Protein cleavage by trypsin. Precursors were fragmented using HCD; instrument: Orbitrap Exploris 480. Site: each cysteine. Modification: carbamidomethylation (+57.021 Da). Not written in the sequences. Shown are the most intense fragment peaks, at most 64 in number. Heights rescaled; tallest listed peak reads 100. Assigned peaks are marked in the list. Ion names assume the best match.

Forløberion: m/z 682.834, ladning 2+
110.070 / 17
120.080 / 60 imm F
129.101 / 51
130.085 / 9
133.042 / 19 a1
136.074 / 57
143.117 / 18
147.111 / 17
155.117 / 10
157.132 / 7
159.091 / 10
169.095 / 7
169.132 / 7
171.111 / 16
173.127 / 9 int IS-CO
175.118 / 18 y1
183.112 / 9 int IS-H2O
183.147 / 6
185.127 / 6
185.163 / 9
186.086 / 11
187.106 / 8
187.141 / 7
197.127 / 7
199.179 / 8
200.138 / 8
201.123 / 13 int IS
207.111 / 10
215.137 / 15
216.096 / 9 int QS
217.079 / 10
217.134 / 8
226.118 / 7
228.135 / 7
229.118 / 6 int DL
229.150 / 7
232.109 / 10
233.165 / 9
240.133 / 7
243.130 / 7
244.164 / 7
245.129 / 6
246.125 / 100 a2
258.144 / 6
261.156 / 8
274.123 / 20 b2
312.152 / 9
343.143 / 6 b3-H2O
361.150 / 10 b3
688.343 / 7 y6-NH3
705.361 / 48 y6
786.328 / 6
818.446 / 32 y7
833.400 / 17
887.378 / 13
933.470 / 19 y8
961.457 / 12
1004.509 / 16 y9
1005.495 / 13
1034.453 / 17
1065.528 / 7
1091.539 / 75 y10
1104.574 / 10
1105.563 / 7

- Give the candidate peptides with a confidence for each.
  1. CISADLPFAQSR 0.99